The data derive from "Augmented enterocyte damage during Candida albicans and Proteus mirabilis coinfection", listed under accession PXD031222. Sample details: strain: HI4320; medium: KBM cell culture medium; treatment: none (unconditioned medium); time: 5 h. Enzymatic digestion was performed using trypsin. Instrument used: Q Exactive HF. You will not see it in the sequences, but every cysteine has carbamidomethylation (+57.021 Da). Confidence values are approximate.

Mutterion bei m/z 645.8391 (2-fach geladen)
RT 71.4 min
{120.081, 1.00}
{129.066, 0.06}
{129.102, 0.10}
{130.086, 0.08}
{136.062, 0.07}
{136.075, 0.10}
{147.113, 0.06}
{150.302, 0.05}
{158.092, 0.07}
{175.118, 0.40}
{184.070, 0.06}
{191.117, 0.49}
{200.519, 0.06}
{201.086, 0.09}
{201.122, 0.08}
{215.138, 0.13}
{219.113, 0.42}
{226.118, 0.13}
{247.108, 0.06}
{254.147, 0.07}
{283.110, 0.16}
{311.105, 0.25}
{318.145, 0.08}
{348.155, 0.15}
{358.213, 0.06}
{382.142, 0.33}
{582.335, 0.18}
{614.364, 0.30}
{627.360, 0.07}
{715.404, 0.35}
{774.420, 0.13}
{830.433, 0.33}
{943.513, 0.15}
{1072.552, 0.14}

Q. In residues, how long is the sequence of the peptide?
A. Number of residues: 11.

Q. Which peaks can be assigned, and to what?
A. imm(F) = 120.08, a2+ = 191.12, b2+ = 219.11, y1+ = 175.12, y6+ = 715.40, y7+ = 830.43, y5+ = 614.36, y8+ = 943.51, b3+ = 348.16, y9+ = 1072.55, int(LT) = 215.14, int(PQ) = 226.12, int(AE) = 201.09, y1-NH3+ = 158.09, y6++ = 358.21

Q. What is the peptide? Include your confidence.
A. FAEIDTPQLTR
Assignment confidence: 99%